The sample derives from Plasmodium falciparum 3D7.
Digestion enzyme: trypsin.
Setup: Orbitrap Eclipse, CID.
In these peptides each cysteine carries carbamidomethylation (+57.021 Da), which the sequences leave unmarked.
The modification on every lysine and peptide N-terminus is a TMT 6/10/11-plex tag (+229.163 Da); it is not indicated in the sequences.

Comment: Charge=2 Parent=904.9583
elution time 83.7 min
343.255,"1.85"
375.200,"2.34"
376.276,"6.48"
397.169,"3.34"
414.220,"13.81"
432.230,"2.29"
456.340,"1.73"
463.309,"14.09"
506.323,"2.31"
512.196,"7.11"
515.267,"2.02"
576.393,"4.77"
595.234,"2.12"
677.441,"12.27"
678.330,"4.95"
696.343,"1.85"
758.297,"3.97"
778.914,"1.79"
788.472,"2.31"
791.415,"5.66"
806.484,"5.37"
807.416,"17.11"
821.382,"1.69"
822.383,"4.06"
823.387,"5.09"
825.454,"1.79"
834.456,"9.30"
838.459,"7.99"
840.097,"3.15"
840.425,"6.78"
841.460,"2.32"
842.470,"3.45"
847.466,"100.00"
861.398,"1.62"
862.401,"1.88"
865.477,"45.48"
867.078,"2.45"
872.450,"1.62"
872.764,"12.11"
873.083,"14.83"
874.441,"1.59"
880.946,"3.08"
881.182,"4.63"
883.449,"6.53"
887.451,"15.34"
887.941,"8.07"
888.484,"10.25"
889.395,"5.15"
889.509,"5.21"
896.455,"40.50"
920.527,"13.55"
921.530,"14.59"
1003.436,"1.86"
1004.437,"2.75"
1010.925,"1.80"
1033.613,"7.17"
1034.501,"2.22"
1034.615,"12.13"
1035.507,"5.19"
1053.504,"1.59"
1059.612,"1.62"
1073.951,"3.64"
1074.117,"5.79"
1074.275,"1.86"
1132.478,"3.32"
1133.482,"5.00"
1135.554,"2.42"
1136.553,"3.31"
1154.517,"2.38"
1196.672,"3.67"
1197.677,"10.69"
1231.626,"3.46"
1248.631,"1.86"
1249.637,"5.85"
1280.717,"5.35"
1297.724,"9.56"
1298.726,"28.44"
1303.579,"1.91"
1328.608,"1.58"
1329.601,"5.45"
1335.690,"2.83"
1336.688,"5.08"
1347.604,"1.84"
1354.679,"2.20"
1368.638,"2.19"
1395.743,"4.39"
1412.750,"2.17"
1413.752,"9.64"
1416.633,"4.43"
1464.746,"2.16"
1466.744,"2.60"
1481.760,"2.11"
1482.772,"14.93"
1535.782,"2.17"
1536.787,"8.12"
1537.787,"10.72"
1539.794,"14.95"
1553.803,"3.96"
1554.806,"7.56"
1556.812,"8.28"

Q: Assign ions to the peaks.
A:
376.28: y1 +K
463.31: y2 +S
576.39: y3 +I
677.44: y4 +T
806.48: y5 +E
920.53: y6 +N
1033.61: y7 +I
1196.67: y8 +Y
1297.72: y9 +T
1412.75: y10 +D
397.17: b1 +S[Phospho]
512.20: b2 +D
889.40: b5 +TYI
1003.44: b6 +N
1132.48: b7 +E
788.47: y5-H2O
414.22: b2-H3PO4
515.27: b3-H3PO4
595.23: b3-H2O
678.33: b4-H3PO4
758.30: b4-H2O
791.42: b5-H3PO4
1034.50: b7-H3PO4
1135.55: b8-H3PO4
1248.63: b9-H3PO4
1328.61: b9-H2O
861.40: a5
921.53: y6 isotope
1136.55: b8-H3PO4 isotope

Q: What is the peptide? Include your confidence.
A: S[Phospho]DTYINETISK (0.99)

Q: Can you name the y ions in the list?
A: y1, y2, y3, y4, y5, y6, y7, y8, y9 and y10.

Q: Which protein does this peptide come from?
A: CLP1 P-loop domain-containing protein, putative (PF3D7_0303100, O77314), residues 400 to 410.

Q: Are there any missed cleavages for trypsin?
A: None.

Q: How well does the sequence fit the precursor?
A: The calculated m/z is 904.9578, so the error is +0.5 ppm.